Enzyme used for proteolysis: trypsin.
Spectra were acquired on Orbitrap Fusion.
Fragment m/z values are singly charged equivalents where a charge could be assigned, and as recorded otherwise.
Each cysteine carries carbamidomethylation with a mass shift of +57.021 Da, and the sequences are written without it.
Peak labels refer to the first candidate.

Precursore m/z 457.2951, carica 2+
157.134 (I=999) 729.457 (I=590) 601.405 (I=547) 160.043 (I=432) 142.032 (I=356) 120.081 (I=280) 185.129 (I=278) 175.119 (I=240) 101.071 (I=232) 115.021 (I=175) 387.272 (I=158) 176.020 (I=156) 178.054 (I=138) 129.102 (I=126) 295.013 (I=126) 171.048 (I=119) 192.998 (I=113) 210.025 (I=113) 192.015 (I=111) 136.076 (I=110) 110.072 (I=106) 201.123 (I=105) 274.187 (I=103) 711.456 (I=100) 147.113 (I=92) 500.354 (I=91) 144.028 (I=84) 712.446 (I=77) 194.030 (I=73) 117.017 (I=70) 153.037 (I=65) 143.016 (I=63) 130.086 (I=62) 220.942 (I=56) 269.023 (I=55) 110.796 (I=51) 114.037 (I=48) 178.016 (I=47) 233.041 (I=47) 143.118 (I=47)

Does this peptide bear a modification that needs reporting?
No modifications to list.

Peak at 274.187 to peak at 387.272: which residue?
Observed 113.085, residue mass 113.084, matched to leucine or isoleucine (L/I).

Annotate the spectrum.
175.12 = y1 +R, 274.19 = y2 +V, 387.27 = y3 +L, 500.35 = y4 +L, 601.41 = y5 +T, 729.46 = y6 +Q, 185.13 = b2 +AL, 711.46 = y6-H2O, 157.13 = a2, 101.07 = imm Q

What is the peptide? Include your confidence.
  ALQTLLVR	confident, 99%

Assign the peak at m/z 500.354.
At m/z 500.354 the ion is y4, which denotes the last 4 residues (LLVR), charge 1+.

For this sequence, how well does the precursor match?
From the calculated m/z, 457.2951, an error of 0.0 ppm follows.

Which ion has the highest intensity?
m/z 157.134 is due to a2, that is, the first 2 residues (AL), charge 1+, minus CO.

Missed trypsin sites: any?
No.